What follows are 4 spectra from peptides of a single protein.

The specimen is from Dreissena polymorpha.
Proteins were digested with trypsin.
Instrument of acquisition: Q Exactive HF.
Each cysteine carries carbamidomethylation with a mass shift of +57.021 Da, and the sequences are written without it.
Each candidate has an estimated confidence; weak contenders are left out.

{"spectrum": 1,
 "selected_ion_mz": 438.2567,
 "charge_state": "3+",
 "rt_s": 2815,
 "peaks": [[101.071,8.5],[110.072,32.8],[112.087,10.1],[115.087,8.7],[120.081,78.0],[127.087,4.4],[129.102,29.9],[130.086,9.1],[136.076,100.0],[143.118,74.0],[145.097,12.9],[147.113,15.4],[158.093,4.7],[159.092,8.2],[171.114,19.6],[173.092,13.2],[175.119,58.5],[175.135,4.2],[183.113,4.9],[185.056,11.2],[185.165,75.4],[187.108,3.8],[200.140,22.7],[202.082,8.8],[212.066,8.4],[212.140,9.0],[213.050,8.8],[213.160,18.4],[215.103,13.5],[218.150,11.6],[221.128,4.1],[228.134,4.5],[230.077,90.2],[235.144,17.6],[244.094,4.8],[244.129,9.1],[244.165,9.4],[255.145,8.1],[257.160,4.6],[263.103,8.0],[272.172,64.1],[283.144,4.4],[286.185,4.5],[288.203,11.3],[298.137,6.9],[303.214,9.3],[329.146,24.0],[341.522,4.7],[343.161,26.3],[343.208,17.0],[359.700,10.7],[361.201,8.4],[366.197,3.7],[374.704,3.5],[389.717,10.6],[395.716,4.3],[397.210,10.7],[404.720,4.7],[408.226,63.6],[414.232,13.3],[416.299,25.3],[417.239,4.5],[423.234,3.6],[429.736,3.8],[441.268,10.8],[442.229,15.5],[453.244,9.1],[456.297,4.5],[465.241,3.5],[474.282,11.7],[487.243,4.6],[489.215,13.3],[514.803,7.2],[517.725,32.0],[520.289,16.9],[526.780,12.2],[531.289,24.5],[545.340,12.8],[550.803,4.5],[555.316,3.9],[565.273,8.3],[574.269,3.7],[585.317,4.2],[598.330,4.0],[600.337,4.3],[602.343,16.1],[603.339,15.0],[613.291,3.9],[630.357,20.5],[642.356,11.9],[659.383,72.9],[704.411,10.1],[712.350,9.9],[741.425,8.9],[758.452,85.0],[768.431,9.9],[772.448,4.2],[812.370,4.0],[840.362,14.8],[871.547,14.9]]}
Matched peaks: 112.09 [immonium R-17], 129.10 [y1-18], 130.09 [y1-17], 147.11 [y1], 185.17 [a2], 200.14 [y3-17(2+)], 213.16 [b2], 286.19 [y2-17], 303.21 [y2], 329.15 [internal-VDN], 343.16 [internal-DNI], 414.23 [a4], 416.30 [y3], 442.23 [b4], 545.34 [y4], 550.80 [y9(2+)], 555.32 [b5], 600.34 [y10(2+)], 642.36 [y5-17], 659.38 [y5], 741.43 [y6-17], 758.45 [y6], 768.43 [b7], 871.55 [y7]
Peptide call: IVDNIVNEIRK (99%)
Probably mixed in: TAALPTFR, charge 2, m/z 438.75; its peaks: 173.09 [b2], 175.12 [y1], 244.13 [b3], 423.23 [y3], 520.29 [y4], 704.41 [y6]

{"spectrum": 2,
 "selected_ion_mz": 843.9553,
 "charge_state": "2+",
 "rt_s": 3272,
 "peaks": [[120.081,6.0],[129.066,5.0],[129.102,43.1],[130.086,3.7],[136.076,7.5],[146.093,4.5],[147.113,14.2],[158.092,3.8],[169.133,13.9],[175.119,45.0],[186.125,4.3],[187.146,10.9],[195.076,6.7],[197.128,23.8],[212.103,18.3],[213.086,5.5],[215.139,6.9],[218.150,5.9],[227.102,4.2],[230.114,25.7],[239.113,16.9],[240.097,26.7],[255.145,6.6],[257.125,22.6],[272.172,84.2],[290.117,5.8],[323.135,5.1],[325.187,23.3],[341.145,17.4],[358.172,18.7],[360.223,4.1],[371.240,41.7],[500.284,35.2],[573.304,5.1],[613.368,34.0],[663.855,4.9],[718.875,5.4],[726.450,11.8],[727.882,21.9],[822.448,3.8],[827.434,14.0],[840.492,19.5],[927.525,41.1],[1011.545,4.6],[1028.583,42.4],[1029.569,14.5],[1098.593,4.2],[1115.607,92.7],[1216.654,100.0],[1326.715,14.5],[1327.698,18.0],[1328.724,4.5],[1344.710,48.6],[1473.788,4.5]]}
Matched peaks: 158.09 [y1-17], 175.12 [y1], 187.15 [a2], 197.13 [b2-18], 212.10 [internal-TQ-18], 215.14 [b2], 230.11 [internal-TQ], 255.15 [y2-17], 257.13 [internal-QQ], 272.17 [y2], 325.19 [b3-18], 358.17 [internal-TQQ], 371.24 [y3], 500.28 [y4], 613.37 [y5], 663.86 [y12-18(2+)], 726.45 [y6], 727.88 [y13-18(2+)], 840.49 [y7], 927.53 [y8], 1011.55 [y9-17], 1028.58 [y9], 1115.61 [y10], 1216.65 [y11], 1327.70 [y12-17], 1344.71 [y12]
Peptide call: ITQQTSTSNLLEVPR (99%)

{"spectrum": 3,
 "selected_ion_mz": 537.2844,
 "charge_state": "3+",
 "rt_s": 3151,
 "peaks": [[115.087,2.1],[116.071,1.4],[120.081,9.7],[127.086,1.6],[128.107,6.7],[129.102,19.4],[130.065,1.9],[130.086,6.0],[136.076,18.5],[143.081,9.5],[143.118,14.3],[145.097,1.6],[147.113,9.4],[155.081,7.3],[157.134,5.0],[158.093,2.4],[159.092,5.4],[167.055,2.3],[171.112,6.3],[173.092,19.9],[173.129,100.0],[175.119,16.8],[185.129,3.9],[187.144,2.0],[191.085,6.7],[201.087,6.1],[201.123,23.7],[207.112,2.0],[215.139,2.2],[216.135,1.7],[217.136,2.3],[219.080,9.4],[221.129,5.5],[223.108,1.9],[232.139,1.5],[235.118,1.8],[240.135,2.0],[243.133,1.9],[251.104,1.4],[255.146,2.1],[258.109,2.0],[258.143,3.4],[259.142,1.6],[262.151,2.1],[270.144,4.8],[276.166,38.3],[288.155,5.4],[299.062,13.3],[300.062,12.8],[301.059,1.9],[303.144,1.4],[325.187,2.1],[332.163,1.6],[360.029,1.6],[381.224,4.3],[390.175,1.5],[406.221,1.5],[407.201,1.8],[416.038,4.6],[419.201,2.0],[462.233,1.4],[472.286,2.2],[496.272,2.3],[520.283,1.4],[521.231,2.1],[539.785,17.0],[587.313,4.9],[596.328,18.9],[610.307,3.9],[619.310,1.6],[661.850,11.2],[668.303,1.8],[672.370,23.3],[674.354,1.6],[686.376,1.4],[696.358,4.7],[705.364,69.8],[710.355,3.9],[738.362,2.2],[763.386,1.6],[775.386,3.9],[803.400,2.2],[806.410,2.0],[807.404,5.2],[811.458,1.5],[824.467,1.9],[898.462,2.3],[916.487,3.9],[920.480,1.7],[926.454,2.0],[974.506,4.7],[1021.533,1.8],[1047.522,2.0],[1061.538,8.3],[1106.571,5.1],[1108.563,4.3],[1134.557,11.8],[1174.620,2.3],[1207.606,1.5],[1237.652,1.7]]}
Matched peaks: 136.08 [immonium Y], 143.12 [internal-AV-28], 158.09 [y1-17], 171.11 [internal-AV], 173.13 [a2], 175.12 [y1], 191.09 [internal-SM-28], 201.12 [b2], 219.08 [internal-SM], 223.11 [internal-SY-28], 251.10 [internal-SY], 259.14 [y2-17], 270.14 [b3-18], 276.17 [y2], 288.16 [b3], 332.16 [internal-LSM], 406.22 [y7-17(2+)], 407.20 [internal-SYR], 419.20 [b4], 496.27 [y8(2+)], 539.79 [y9(2+)], 596.33 [y10(2+)], 619.31 [b6], 661.85 [y11(2+)], 672.37 [y6], 696.36 [y12-18(2+)], 705.36 [y12(2+)], 974.51 [y8-17], 1061.54 [y9-17], 1106.57 [b10], 1174.62 [y10-17]
Peptide call: SLSMLSYRPAVETR (99%)

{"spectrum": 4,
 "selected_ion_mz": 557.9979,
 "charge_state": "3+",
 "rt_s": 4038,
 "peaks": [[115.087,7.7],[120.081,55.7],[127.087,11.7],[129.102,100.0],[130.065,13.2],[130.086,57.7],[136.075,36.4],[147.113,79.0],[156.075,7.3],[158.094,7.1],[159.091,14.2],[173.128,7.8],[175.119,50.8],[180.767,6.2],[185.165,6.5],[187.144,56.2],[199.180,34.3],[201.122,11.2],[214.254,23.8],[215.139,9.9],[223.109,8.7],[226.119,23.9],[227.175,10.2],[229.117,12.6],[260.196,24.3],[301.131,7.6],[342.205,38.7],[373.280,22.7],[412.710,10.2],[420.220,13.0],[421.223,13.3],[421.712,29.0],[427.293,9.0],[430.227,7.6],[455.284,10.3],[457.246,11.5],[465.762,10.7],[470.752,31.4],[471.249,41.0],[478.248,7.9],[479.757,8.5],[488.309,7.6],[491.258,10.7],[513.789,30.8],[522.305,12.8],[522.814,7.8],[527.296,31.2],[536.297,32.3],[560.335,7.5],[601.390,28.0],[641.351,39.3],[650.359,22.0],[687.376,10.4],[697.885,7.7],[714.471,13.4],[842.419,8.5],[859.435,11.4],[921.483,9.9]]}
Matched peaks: 120.08 [immonium F], 129.10 [y1-18], 130.09 [y1-17], 147.11 [y1], 187.14 [y3(2+)], 199.18 [internal-II-28], 201.12 [internal-ID-28], 227.18 [internal-II], 229.12 [internal-ID], 260.20 [y2], 342.21 [internal-IID], 373.28 [y3], 421.22 [b7-18(2+)], 421.71 [b7-17(2+)], 430.23 [b7(2+)], 455.28 [internal-IIDL], 470.75 [b8-18(2+)], 471.25 [b8-17(2+)], 479.76 [b8(2+)], 488.31 [y4], 527.30 [b9-18(2+)], 536.30 [b9(2+)], 560.34 [b4], 601.39 [y5], 641.35 [b11-18(2+)], 650.36 [b11(2+)], 697.89 [b12-18(2+)], 714.47 [y6], 842.42 [b7-17], 859.44 [b7]
Peptide call: QFRKPSDVIIDLIK (99%)

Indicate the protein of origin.
Inverted formin-2 (DPMN_113086, A0A9D4QQH9).

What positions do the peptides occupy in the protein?
SLSMLSYRPAVETR (163-176), ITQQTSTSNLLEVPR (203-217), QFRKPSDVIIDLIK (809-822), IVDNIVNEIRK (1128-1138).

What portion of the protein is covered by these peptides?
They cover 54 of 1162 residues (5%).